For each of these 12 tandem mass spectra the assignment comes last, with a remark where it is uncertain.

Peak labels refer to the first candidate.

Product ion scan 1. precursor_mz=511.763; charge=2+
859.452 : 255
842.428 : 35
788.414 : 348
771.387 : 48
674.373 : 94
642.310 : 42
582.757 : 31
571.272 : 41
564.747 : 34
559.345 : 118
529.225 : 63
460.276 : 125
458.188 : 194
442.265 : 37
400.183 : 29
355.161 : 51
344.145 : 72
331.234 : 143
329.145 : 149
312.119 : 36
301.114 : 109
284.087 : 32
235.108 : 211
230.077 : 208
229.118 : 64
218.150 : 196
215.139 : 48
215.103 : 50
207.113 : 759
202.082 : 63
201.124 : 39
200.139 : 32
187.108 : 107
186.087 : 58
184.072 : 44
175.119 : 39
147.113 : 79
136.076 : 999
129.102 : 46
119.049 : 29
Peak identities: 147.113 y1 +K; 218.150 y2 +A; 331.234 y3 +I; 235.108 b2 +SF; 129.102 y1-H2O; 200.139 y2-H2O; 201.124 y2-NH3; 207.113 a2
Best candidate: SFNQTNIAK (prob. 90%)

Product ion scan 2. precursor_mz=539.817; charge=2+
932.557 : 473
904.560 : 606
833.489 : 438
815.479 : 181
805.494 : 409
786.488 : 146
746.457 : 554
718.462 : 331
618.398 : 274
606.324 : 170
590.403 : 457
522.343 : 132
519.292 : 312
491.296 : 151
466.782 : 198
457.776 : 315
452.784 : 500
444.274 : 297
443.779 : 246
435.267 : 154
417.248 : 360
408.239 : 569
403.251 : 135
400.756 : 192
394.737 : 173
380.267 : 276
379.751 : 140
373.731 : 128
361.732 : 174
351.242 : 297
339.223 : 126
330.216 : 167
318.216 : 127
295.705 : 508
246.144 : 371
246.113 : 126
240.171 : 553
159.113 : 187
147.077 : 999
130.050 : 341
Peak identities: no ion series assigned
Best candidate: no confident match

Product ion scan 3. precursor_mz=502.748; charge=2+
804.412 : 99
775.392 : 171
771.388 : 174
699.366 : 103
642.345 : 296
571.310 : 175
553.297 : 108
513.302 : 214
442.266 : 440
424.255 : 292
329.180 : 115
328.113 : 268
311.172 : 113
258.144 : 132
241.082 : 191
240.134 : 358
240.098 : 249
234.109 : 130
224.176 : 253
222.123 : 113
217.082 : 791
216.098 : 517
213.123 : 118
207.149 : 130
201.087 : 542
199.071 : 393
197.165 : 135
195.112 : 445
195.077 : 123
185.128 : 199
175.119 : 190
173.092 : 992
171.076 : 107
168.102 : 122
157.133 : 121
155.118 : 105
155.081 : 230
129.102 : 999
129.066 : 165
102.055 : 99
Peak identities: 234.109 y2 +QS; 804.412 y7; 201.087 b2 +AE; 329.180 b3 +K; 442.266 b4 +L; 513.302 b5 +A; 642.345 b6 +E; 771.388 b7 +E; 216.098 y2-H2O; 217.082 y2-NH3; 311.172 b3-H2O; 424.255 b4-H2O; 213.123 b4-NH3^2; 173.092 a2; 157.133 internal LA-CO; 185.128 internal LA; 240.134 internal EK-H2O; 258.144 internal EK; 102.055 immonium E
Best candidate: AEKLAEEQS (prob. 95%)

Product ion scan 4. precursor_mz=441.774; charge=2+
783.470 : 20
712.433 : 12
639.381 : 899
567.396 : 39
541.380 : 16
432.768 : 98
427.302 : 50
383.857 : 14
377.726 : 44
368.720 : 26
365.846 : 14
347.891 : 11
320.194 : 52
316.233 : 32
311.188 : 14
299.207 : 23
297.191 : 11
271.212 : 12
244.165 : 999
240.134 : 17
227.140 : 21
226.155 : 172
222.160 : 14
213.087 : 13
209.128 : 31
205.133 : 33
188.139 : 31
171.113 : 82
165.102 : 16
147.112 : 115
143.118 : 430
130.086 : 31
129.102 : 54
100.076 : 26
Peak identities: no ion series assigned
Best candidate: unknown

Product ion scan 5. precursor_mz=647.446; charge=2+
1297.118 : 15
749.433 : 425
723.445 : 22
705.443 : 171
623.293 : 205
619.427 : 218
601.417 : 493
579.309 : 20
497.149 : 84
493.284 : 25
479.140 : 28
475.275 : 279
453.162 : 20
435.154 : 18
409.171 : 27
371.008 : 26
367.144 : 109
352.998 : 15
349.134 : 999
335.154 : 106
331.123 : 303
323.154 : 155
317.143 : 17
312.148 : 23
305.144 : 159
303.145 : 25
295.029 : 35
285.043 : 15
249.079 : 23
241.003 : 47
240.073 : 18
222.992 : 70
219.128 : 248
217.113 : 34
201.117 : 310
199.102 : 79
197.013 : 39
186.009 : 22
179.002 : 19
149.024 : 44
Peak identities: no ion series assigned
Best candidate: no confident match

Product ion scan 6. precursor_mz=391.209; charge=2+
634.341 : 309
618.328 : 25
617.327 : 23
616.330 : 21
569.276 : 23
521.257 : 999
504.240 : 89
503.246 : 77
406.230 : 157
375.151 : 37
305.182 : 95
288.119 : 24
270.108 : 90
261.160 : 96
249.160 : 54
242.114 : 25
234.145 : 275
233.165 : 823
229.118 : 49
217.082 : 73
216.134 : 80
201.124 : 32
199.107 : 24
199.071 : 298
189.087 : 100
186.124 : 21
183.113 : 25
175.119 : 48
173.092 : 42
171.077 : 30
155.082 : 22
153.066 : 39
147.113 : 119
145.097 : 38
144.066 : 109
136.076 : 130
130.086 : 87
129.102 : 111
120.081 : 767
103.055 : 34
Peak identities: 147.113 y1 +K; 234.145 y2 +S; 305.182 y3 +A; 406.230 y4 +T; 521.257 y5 +D; 634.341 y6 +I; 261.160 b2 +FI; 129.102 y1-H2O; 130.086 y1-NH3; 216.134 y2-H2O; 503.246 y5-H2O; 616.330 y6-H2O; 233.165 a2; 145.097 internal TA-CO; 155.082 internal TA-H2O; 173.092 internal TA; 189.087 internal DT-CO; 199.071 internal DT-H2O; 201.124 internal ID-CO; 217.082 internal DT; 229.118 internal ID; 270.108 internal DTA-H2O; 288.119 internal DTA; 375.151 internal DTAS; 120.081 immonium F
Best candidate: FIDTASK (prob. 95%)

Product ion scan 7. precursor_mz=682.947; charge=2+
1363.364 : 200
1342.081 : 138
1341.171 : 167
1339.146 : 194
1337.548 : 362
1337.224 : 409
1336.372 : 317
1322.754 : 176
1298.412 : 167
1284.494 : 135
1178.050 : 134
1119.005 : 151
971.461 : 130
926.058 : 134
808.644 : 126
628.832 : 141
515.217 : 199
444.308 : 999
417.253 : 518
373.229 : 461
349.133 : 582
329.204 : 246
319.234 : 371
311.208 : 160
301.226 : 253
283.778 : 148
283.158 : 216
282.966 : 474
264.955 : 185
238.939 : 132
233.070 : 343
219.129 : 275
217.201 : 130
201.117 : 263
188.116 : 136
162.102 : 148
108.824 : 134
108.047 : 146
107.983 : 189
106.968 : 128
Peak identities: no ion series assigned
Best candidate: unassigned

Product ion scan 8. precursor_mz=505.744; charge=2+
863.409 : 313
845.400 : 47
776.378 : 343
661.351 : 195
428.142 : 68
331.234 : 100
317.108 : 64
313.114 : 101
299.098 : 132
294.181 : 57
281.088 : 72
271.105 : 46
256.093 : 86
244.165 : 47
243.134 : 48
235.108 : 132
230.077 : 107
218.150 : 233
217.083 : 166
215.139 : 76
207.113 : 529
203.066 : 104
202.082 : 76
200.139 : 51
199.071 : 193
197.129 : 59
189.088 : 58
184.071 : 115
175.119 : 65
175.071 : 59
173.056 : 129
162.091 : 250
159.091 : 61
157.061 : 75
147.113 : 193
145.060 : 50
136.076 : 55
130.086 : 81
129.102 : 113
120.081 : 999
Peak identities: 147.113 y1 +K; 661.351 y5; 776.378 y6 +D; 863.409 y7 +S; 235.108 b2 +FS; 129.102 y1-H2O; 130.086 y1-NH3; 845.400 y7-H2O; 207.113 a2; 120.081 immonium F
Best candidate: FSDREQTK (prob. 65%)

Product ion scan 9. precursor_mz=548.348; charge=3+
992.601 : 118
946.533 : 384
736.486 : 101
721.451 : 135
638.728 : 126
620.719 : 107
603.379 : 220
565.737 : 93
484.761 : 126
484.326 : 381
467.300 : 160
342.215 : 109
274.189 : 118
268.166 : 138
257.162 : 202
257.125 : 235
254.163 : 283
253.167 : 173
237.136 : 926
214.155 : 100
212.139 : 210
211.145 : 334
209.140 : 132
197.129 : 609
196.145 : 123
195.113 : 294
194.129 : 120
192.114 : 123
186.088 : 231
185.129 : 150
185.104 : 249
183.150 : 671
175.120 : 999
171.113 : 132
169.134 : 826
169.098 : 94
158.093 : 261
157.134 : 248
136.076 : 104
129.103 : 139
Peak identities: 175.120 y1 +R; 274.189 y2 +V; 484.326 y4 +PI; 603.379 y11^2; 185.129 b2 +IA; 158.093 y1-NH3; 257.162 y2-NH3; 467.300 y4-NH3; 736.486 y6-NH3; 992.601 y9-NH3; 721.451 y13-NH3^2; 157.134 a2; 257.125 internal AGQ; 268.166 internal PVA
Best candidate: IAPRPVAGQLRPIVR (prob. 90%)

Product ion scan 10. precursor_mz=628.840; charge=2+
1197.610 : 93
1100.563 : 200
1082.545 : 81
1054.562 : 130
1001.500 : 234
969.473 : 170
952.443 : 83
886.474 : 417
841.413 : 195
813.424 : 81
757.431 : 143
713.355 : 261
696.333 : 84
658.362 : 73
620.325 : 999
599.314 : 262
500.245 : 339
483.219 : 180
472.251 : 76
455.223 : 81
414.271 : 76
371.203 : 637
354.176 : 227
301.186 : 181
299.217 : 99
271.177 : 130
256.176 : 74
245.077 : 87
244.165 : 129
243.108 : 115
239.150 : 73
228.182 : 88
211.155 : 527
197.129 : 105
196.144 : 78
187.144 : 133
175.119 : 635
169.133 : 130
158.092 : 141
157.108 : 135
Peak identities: 175.119 y1 +R; 658.362 y5; 757.431 y6 +V; 886.474 y7 +E; 1001.500 y8 +D; 1100.563 y9 +V; 256.176 b2 +RV; 371.203 b3 +D; 500.245 b4 +E; 599.314 b5 +V; 713.355 b6 +N; 841.413 b7 +Q; 969.473 b8 +Q; 157.108 y1-H2O; 158.092 y1-NH3; 271.177 y2-NH3; 239.150 b2-NH3; 354.176 b3-NH3; 483.219 b4-NH3; 696.333 b6-NH3; 952.443 b8-NH3; 228.182 a2; 472.251 a4; 813.424 a7; 620.325 parent-NH3^2; 243.108 internal NQ; 245.077 internal DE
Best candidate: RVDEVNQQLR (prob. 99%)

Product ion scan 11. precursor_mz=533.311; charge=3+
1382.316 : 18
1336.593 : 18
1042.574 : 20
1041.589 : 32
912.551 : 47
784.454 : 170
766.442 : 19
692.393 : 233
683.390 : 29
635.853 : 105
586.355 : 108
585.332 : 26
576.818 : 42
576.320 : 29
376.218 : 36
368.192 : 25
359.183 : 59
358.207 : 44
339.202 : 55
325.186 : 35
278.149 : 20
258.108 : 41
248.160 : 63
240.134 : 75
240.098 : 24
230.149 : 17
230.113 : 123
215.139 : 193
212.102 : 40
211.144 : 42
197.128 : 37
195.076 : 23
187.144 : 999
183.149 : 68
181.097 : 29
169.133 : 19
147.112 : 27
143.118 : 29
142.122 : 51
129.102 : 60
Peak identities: 147.112 y1 +K; 248.160 y2 +T; 376.218 y3 +Q; 586.355 y5 +PI; 784.454 y7 +PT; 912.551 y8 +K; 1041.589 y9 +E; 585.332 y10^2 +Q; 635.853 y11^2 +T; 692.393 y12^2 +I; 215.139 b2 +TI; 129.102 y1-H2O; 230.149 y2-H2O; 358.207 y3-H2O; 766.442 y7-H2O; 576.320 y10-H2O^2; 576.818 y10-NH3^2; 683.390 y12-H2O^2; 197.128 b2-H2O; 187.144 a2; 183.149 internal PI-CO; 211.144 internal PI; 212.102 internal TQ-H2O; 230.113 internal TQ; 240.098 internal QE-H2O; 258.108 internal QE; 339.202 internal PIQ
Best candidate: TIITQEKPTPIQTK (prob. 99%)

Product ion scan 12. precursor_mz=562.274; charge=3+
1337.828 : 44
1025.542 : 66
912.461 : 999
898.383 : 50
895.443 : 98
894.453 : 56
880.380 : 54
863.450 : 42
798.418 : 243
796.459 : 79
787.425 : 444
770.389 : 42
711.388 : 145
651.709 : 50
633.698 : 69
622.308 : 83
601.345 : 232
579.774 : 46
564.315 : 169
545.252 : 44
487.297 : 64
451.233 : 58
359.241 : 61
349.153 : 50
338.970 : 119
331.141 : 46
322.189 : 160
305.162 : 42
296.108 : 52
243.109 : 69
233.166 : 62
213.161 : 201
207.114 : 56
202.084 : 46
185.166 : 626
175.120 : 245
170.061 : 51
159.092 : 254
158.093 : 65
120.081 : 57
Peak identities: 175.120 y1 +R; 359.241 y3 +AI; 487.297 y4 +Q; 601.345 y5 +N; 787.425 y6 +W; 898.383 b8; 158.093 y1-NH3; 880.380 b8-H2O; 159.092 immonium W
Best candidate: MSC[Carbamidomethyl]YGSLVWNQAIR (prob. 90%)

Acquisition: Species sampled: Mytilus galloprovincialis. Marine mussels were exposed for 3 days to benzo[a]pyrene, fullerene (nC60) or mixtures of benzo[a]pyrene with 1 mg/L nC60, against a DMSO vehicle control, to study the interaction of the two contaminants. Label-free shotgun proteomics of digestive gland tissue (3 pooled mussels per replicate) was used alongside DNA damage biomarkers and chemical uptake measurements. Digestive gland homogenised in RIPA buffer; 100 µg protein digested by FASP with trypsin, STAGE-tip cleanup; nano RSLC separation, positive ESI on Orbitrap Velos Pro, data-dependent top-10 CID, label-free. The peptides come from proteins digested with trypsin. The experiment used LTQ Orbitrap Velos as its mass spectrometer.